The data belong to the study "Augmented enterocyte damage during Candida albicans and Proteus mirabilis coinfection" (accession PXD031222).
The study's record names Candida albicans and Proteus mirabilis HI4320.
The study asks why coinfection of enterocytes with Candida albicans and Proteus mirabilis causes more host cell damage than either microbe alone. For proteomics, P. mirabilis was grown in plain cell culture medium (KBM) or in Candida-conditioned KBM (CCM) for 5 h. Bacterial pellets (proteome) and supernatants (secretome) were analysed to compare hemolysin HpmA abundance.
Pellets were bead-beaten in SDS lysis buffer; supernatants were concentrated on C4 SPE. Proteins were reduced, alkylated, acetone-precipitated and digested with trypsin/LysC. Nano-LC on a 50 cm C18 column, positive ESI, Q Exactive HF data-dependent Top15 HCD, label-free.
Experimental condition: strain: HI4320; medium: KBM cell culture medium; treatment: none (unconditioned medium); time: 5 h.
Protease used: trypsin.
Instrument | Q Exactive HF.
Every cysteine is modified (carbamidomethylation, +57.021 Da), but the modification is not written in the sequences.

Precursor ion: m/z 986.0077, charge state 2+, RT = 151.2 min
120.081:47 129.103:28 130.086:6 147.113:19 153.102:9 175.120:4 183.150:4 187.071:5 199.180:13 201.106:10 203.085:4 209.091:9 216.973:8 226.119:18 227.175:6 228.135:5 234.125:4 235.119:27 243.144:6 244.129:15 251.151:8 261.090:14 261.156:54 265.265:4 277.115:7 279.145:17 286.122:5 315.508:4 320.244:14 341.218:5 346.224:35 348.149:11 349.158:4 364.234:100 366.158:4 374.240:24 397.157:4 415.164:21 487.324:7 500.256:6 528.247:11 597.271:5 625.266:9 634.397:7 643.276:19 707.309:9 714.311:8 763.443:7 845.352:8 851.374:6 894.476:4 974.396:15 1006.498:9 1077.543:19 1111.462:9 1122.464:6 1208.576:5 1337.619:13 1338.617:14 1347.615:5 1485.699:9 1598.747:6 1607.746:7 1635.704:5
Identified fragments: 364.234 -> b(3), 261.156 -> y(2), 120.081 -> immonium F, 346.224 -> b(3)-H2O, 129.103 -> y(1)-H2O, 235.119 -> internal HP, 374.240 -> y(3), 415.164 -> internal PMGE, 643.276 -> internal PMGEID, 1077.543 -> b(10), 147.113 -> y(1), 244.129 -> y(2)-NH3, 1338.617 -> b(12) isotope, 261.090 -> internal ME, 1337.619 -> b(12), 199.180 -> a(2), 528.247 -> internal PMGEI, 1006.498 -> b(9), 251.151 -> internal IH, 487.324 -> y(4), 763.443 -> y(6), 634.397 -> y(5), 243.144 -> y(2)-H2O, 130.086 -> y(1)-NH3, 227.175 -> b(2), 187.071 -> internal GE, 286.122 -> internal PMG, 1208.576 -> b(11), 341.218 -> internal LIN, 228.135 -> internal IN, 894.476 -> y(7), 203.085 -> internal AM, 366.158 -> internal HPM
Rank 1: IIHPMGEIDAMEFLINK
Estimated confidence: 0.99
Modifications: none
Monoisotopic mass: 1970.0005 Da
Intensity explained: 70%
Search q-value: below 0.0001
Measured neutral mass: 1970.001 Da